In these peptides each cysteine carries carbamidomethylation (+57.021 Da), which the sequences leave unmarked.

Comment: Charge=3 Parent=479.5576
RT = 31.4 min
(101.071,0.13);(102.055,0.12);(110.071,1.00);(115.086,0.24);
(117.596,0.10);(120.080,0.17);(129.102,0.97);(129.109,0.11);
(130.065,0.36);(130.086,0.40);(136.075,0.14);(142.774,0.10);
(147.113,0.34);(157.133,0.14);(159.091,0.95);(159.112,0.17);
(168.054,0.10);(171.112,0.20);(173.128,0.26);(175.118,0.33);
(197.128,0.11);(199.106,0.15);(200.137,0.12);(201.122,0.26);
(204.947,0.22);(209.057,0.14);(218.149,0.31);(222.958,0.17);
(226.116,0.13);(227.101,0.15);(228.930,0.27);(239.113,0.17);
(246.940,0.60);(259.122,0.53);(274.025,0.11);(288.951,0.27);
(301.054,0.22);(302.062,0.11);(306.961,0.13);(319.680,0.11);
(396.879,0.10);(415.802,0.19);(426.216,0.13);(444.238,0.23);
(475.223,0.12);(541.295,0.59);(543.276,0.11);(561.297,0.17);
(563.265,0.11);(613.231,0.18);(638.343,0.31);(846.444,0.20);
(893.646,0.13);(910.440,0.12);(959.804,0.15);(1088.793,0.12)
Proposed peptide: HTEMNWPPPEAK
ID confidence: 99%
Modifications: none
Formula: C64H93N17O19S
Calculated monoisotopic mass: 1435.6554 Da
Explained intensity: 45%
Cleavages seen: 7 of 11
Source protein: Uncharacterized protein (NITMOv2_4087, A0A0K2GHZ4)
Location: 122-133
Taxon: Nitrospira moscoviensis
Order taken from the database: H1-T2, E3-N5, P9-E10
Assigned peaks: imm. H = 110.071; y(1)-H2O = 129.102; imm. W = 159.091; y(5) = 541.295; y(1)-NH3 = 130.086; y(1) = 147.113; y(6) = 638.343; y(2) = 218.149; y(2)-NH3 = 201.122; y(4) = 444.238; b(5) = 613.231; b(2) = 239.113; y(2)-H2O = 200.137; imm. E = 102.055; y(6)++ = 319.680

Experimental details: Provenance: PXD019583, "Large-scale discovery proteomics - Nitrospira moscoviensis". Origin (species): Nitrospira moscoviensis. Recorded for this sample: run type: fraction series; strain: M-1; genome: NZ_CP011801.1; material: cells; medium: NOB mineral salts medium with nitrite; setting: membrane bioreactor, steady state; extract: soluble protein fraction, high pH reversed-phase fractionated; fraction: high pH fraction 4. The digest was prepared with trypsin. Acquisition instrument: Q Exactive.